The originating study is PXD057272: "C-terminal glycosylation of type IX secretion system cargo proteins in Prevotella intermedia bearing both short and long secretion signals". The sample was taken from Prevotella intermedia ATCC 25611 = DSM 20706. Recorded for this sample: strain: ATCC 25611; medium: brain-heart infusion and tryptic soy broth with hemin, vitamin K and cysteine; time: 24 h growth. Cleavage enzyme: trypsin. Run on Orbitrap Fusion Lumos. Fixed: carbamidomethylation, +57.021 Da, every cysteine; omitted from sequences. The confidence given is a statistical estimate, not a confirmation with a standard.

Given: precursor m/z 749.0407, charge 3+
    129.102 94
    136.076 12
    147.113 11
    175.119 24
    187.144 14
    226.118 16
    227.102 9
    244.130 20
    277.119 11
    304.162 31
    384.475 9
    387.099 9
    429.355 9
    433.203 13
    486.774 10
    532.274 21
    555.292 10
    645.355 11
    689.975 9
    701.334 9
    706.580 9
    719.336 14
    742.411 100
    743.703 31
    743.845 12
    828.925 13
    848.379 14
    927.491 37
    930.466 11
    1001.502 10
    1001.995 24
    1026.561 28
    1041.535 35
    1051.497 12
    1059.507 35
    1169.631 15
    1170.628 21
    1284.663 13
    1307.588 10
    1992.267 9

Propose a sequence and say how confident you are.
1) KN(+0.98)AAGEFELDKNGQPIVEER: 98%

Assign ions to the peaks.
[(175.119, "y1"), (226.118, "b2-H2O"), (227.102, "b2-NH3"), (244.130, "b2"), (277.119, "int. EF"), (304.162, "y2"), (433.203, "y3"), (532.274, "y4"), (645.355, "y5"), (701.334, "b7-H2O"), (719.336, "b7"), (742.411, "y6"), (743.845, "b14-NH3++"), (828.925, "y14-NH3++"), (848.379, "b8"), (927.491, "y8"), (930.466, "y16++"), (1001.502, "y18++"), (1001.995, "y18++ 13C"), (1041.535, "y9"), (1169.631, "y10"), (1170.628, "y10 13C"), (1284.663, "y11")]

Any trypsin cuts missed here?
The enzyme failed to cut after K1 and K11, giving a count of 2.